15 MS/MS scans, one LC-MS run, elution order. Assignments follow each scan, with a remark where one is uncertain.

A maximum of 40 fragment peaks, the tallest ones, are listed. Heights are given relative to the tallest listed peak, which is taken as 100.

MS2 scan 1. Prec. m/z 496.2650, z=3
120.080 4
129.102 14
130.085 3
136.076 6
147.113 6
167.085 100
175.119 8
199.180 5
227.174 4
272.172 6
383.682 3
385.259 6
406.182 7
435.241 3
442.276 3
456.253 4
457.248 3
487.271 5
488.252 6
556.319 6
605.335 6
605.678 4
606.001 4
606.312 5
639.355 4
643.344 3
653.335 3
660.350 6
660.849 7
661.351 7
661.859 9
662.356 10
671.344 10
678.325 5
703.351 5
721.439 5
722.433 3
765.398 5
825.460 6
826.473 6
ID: RDALSQLM(ox)NGPIR
Estimated probability: 90%
PTMs: oxidation on M8
Elemental formula: C61H107N21O20S
Share of listed intensity explained: 16%
Protein match: Retinoid-inducible serine carboxypeptidase (SCPEP1, Q9HB40)
Protein's organism: Homo sapiens
Observed mass: 1485.773 Da
Fragment ions: 175.119 (y1), 385.259 (y3), 442.276 (y4), 456.253 (b4), 556.319 (y5), 639.355 (y6-CH4SO), 653.335 (b6-H2O), 671.344 (b6), 703.351 (y6)

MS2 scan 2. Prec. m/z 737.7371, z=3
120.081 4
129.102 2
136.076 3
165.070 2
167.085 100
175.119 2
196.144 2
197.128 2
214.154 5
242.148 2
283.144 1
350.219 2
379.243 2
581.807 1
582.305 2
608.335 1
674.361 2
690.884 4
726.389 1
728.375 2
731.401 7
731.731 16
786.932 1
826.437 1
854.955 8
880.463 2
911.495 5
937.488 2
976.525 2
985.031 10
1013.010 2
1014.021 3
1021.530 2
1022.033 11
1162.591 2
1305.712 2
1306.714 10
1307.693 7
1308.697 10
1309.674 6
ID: QIFNGTFVKLNKASINM(ox)LR selected as M+1
Estimated probability: 50%
Observed mass: 2210.189 Da (M+1 peak)
Fragment ions: 120.081 (F immonium), 175.119 (y1), 214.154 (a2), 242.148 (b2), 731.401 (b13^2), 731.731 (parent-NH3^3), 911.495 (y16^2), 976.525 (y17-NH3^2), 985.031 (y17^2)

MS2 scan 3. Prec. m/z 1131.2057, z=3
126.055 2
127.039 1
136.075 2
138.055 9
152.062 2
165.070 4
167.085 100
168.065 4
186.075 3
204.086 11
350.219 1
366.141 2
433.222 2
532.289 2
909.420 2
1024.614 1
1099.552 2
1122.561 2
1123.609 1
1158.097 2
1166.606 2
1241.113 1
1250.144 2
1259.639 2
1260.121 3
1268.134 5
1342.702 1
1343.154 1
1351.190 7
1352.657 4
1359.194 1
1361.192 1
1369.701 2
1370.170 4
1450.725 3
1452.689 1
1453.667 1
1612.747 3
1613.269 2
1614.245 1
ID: EFYHEVHRPSHFLN(deam)FALLQEGEVYSADR
Estimated probability: 35%
Could also be: EFYHEVHRPSHFLNFALLQEGEVYSADR selected as M+1 - 15%
Either deamidation, or the instrument picked a heavier isotope.
Observed mass: 3390.595 Da
Fragment ions, taking the likeliest candidate: 136.075 (Y immonium), 1268.134 (b21-H2O^2), 1450.725 (y13)

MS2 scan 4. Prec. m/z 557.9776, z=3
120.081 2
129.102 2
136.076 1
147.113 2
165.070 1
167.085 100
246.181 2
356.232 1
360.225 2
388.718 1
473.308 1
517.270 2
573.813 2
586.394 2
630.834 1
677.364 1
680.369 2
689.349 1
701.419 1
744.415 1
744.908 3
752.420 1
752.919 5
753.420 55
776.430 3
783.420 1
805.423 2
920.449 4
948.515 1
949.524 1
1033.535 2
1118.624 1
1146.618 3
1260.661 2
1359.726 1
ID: LAQVQVQ(deam)KDSKEAVK
Estimated probability: 65%
Observed mass: 1670.911 Da
Fragment ions: 129.102 (y1-H2O), 147.113 (y1), 246.181 (y2), 388.718 (y7^2), 517.270 (y9^2), 630.834 (y11^2), 680.369 (y12^2), 744.415 (y13^2), 776.430 (y7), 1033.535 (y9), 1260.661 (y11), 1359.726 (y12)

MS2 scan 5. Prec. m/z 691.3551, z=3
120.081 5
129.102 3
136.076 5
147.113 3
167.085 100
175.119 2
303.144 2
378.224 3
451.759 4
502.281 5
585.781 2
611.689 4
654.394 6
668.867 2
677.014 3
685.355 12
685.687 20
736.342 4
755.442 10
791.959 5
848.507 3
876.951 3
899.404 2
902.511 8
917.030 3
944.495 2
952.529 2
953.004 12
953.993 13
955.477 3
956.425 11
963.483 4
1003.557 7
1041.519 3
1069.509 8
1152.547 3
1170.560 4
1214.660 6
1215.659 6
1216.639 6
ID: N(deam)AIGVYGILTLC(cam)EAFSSQK
Estimated probability: 50%
Observed mass: 2071.043 Da
Fragment ions: 120.081 (F immonium), 129.102 (y1-H2O), 136.076 (Y immonium), 147.113 (y1), 585.781 (y10^2), 685.355 (parent-H2O^3), 685.687 (parent-NH3^3), 902.511 (b9), 956.425 (y8), 1003.557 (b10), 1069.509 (y9), 1152.547 (y10-H2O), 1170.560 (y10)

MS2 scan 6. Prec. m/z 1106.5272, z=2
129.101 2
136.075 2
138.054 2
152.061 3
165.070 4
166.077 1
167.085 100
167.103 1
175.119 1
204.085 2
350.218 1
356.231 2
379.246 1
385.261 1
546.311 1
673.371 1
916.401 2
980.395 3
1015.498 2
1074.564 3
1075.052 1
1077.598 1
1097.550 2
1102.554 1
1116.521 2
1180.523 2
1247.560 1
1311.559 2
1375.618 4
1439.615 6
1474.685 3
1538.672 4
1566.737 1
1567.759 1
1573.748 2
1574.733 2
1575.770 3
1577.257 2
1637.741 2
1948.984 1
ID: VAAQGFVVGAMTVGM(ox)GYSMYR selected as M+1
Estimated probability: 45%
Could also be: VAAQGFVVGAMTVGMGYSM(ox)YR selected as M+1 - 45%
The site of the modification is ambiguous.
Protein match: HIG1 domain family member 1A, mitochondrial (HIGD1A, Q9Y241)
Protein's organism: Homo sapiens
Observed mass: 2211.040 Da (M+1 peak)
Fragment ions, taking the likeliest candidate: 136.075 (Y immonium), 175.119 (y1), 673.371 (b7), 916.401 (y8-CH4SO), 980.395 (y8), 1116.521 (y10-CH4SO), 1180.523 (y10), 1247.560 (y11-CH4SO), 1311.559 (y11), 1375.618 (y13-CH4SO), 1439.615 (y13), 1474.685 (y14-CH4SO), 1538.672 (y14), 1573.748 (y15-CH4SO), 1637.741 (y15)

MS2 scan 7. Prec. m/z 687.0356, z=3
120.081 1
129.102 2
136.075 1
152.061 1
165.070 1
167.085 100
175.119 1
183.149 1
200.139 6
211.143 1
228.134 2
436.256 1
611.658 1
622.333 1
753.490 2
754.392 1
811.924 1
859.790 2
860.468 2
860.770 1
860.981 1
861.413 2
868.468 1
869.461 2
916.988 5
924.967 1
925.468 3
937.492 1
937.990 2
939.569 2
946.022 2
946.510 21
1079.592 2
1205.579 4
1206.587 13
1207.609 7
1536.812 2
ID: LAGPPAVATSAAAAAAASYSALR selected as M+1
Estimated probability: 60%
Could also be: GGRALGC(cam)SAHRPLHSARVR selected as M+1 - 5%
Another sequence also explains some of the peaks.
Observed mass: 2058.085 Da (M+1 peak)
Fragment ions, taking the likeliest candidate: 136.075 (Y immonium), 175.119 (y1), 436.256 (b5), 811.924 (y18^2), 860.468 (y19^2), 937.492 (y21^2), 937.990 (y21^2 M+1)

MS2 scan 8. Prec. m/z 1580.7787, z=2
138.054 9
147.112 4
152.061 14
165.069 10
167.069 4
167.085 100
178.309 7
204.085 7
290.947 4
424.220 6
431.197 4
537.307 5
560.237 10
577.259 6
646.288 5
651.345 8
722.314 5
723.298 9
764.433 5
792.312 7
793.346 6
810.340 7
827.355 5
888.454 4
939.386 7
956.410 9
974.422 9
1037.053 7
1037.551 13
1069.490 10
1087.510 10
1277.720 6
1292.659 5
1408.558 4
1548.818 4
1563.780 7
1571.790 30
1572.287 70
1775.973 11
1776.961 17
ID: unidentified
Observed mass: 3159.543 Da

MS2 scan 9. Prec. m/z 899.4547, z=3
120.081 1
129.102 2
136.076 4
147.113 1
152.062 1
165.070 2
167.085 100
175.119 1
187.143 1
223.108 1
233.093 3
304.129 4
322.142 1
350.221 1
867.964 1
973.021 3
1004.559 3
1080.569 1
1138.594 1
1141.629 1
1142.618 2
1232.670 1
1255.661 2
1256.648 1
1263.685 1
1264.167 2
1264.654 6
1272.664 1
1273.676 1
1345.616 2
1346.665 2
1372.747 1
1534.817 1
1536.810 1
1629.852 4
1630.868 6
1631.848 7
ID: YSAVDTNPLSLYVMHPFWNTIVK selected as M+1
Estimated probability: 80%
Could also be: YSAVDTN(deam)PLSLYVMHPFWNTIVK - 5%
Either deamidation, or the instrument picked a heavier isotope.
Protein match: Ethanolaminephosphotransferase 1 (SELENOI, Q9C0D9)
Protein's organism: Homo sapiens
Observed mass: 2695.342 Da (M+1 peak)
Fragment ions, taking the likeliest candidate: 120.081 (F immonium), 129.102 (y1-H2O), 136.076 (Y immonium), 147.113 (y1), 223.108 (a2), 233.093 (b2-H2O), 304.129 (b3-H2O), 322.142 (b3), 867.964 (y14^2), 973.021 (y16^2), 1004.559 (y8), 1080.569 (y18^2), 1141.629 (y9), 1255.661 (y10-NH3), 1272.664 (y10), 1273.676 (y10 M+1), 1534.817 (y12), 1629.852 (y13-H2O), 1630.868 (y13-NH3)

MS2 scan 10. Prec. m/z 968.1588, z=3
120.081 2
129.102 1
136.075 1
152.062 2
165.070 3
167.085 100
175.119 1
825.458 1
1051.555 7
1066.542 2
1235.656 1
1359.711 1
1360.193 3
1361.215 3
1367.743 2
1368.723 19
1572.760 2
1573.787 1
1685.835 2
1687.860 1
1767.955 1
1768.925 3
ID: LGGLAC(cam)QTALVFHLDTLGASMDAGTILR selected as M+1
Estimated probability: 10%
Could also be: LGGLAC(cam)Q(deam)TALVFHLDTLGASMDAGTILR - 10%; DEKLDAQVRAAVEM(ox)YIEDWVIVHR selected as M+1 - 10%
Observed mass: 2901.455 Da (M+1 peak)
Fragment ions, taking the likeliest candidate: 120.081 (F immonium), 175.119 (y1), 1368.723 (b13)

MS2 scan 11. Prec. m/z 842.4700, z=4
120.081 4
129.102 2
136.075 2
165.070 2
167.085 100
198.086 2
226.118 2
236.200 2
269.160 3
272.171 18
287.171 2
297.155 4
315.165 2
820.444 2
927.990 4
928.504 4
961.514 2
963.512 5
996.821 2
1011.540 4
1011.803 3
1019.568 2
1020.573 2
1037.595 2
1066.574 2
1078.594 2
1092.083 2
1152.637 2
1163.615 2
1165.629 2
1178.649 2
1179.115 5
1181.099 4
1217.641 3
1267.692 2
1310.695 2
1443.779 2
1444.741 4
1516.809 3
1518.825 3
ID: VNKYVNLVMYFLFRLAPQAYLTHFFLR selected as M+3
Estimated probability: 35%
Observed mass: 3365.851 Da (M+3 peak)
Fragment ions: 120.081 (F immonium), 136.075 (Y immonium), 820.444 (y6), 1078.594 (y8-H2O), 1217.641 (y19^2)

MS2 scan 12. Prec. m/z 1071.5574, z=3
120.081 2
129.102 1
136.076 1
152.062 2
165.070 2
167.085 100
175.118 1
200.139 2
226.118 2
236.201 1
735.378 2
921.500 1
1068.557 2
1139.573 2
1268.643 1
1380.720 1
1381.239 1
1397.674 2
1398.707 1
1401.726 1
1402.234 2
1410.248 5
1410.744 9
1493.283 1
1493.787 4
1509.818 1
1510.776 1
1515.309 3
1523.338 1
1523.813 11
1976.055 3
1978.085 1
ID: KPPSISAQFQASLSKLM(ox)ETLGQAEPYFVK selected as M+1
Estimated probability: 40%
Observed mass: 3211.650 Da (M+1 peak)
Fragment ions: 120.081 (F immonium), 129.102 (y1-H2O), 136.076 (Y immonium), 1401.726 (y25^2), 1402.234 (y25^2 M+1), 1493.787 (y27^2)

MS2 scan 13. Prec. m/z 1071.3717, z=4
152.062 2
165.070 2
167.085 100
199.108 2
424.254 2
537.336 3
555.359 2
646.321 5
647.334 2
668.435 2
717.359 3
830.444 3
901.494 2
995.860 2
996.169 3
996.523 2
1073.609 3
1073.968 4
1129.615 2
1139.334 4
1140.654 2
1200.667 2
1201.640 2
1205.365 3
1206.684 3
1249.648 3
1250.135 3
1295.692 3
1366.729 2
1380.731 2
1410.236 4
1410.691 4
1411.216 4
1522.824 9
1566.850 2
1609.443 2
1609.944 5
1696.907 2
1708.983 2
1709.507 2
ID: ALSLLGLPTPTPFTNAVQLLLTLKLVSLASEVQDLHLAQR selected as M+1
Estimated probability: 50%
Could also be: ALSLLGLPTPTPFTN(deam)AVQLLLTLKLVSLASEVQDLHLAQR - 10%
Either deamidation, or the instrument picked a heavier isotope.
Observed mass: 4281.458 Da (M+1 peak)
Fragment ions, taking the likeliest candidate: 555.359 (b6), 1139.334 (y31^3), 1205.365 (y33^3), 1295.692 (y11), 1366.729 (y12), 1566.850 (y14), 1609.443 (y29^2), 1609.944 (y29^2 M+1)

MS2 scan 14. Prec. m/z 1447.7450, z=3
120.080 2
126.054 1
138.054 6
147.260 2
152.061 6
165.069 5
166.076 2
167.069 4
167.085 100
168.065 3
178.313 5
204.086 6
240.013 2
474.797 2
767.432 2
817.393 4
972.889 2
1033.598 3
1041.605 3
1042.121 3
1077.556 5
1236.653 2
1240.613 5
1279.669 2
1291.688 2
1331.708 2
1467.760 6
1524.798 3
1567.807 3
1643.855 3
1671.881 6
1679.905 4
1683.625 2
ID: FQIWRPITATFYFPVGPGTGFLYLVNLYFLYQYSTR selected as M+2
Estimated probability: 55%
Observed mass: 4340.213 Da (M+2 peak)
Fragment ions: 120.080 (F immonium), 817.393 (y6), 1077.556 (y8), 1236.653 (y21^2), 1240.613 (y9), 1467.760 (y11), 1524.798 (b12), 1671.881 (b13), 1679.905 (y13)

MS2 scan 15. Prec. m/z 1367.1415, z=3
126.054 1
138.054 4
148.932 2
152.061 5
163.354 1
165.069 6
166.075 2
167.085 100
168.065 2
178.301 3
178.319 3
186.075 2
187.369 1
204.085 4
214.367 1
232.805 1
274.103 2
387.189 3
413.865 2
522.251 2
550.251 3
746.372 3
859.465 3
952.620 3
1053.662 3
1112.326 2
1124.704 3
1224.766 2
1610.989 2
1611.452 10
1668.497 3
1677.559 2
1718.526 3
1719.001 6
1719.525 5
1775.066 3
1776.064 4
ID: ASDLYITLPLALLFLIVRYFFELYVATPLAALLNIK selected as M+1
Estimated probability: 90%
PTMs: none
Elemental formula: C203H317N41O48
Share of listed intensity explained: 19%
Protein match: Ceramide synthase 2 (CERS2, Q96G23)
Protein's organism: Homo sapiens
Observed mass: 4098.403 Da (M+1 peak)
Fragment ions: 274.103 (b3), 387.189 (b4), 550.251 (b5), 746.372 (b7-H2O), 859.465 (b8-H2O), 952.620 (y9), 1053.662 (y10), 1124.704 (y11), 1611.452 (y28^2), 1718.526 (y30^2), 1775.066 (y31^2)

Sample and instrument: The sample derives from Homo sapiens. Protein cleavage by trypsin. Measured on Orbitrap Fusion Lumos (HCD).